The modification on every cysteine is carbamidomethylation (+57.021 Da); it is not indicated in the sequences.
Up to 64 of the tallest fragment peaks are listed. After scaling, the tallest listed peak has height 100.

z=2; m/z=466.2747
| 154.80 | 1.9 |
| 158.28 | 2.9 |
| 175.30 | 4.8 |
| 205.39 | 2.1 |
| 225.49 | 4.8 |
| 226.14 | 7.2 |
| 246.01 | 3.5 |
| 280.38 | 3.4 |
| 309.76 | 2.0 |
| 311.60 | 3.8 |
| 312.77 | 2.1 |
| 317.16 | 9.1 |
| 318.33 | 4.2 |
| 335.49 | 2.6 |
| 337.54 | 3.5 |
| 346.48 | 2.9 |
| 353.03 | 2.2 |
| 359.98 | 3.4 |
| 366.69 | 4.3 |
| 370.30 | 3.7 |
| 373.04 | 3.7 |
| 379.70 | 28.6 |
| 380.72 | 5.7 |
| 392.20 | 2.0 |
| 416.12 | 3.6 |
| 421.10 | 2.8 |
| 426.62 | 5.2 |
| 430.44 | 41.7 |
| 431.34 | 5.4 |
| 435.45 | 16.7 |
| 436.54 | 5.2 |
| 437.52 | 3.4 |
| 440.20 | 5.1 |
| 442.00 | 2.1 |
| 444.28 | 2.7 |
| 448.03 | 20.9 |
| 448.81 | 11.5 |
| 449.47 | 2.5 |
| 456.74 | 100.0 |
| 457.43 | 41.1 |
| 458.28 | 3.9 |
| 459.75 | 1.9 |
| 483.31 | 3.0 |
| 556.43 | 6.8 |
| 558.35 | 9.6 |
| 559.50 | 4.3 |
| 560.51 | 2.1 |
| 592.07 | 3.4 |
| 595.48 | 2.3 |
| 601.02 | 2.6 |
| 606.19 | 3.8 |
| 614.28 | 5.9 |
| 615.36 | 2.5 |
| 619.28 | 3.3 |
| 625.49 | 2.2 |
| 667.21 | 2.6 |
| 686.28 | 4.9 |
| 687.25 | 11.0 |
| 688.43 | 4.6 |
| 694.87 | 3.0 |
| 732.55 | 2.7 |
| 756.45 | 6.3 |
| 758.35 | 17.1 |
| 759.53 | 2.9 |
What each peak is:
246.01: y2 +VK
317.16: y3 +A
687.25: y6 +KKN
758.35: y7 +A
379.70: y7^2+
373.04: b3 +[+42.0106]-MAK
686.28: b6 +KNA
483.31: b4-H2O
457.43: prec-H2O^2+
688.43: y6 M+1
759.53: y7 M+1
Proposed sequence: [+42.0106]-MAKKNAVK (99%)
Mods: acetylation on the N-terminus | Error: +3.0 ppm | Share of listed intensity explained: 26% | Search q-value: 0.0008 | Organism: Trichococcus patagoniensis | Neutral mass: 930.535 Da | Stretches of unproven order: K4-N5, V7-K8

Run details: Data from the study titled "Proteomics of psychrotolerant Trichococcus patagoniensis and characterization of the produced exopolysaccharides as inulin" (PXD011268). Taxonomy: Trichococcus patagoniensis. Conditions of this sample: strain: DSM 18806T; material: cells; treatment: growth at 30 °C; extract: French press lysate, in-gel tryptic digest; fraction: gel slice b. The digestion used trypsin. The mass spectrometer used was LTQ Orbitrap, with CID as the fragmentation method. MS2 resolution: low (0.5 m/z tolerance).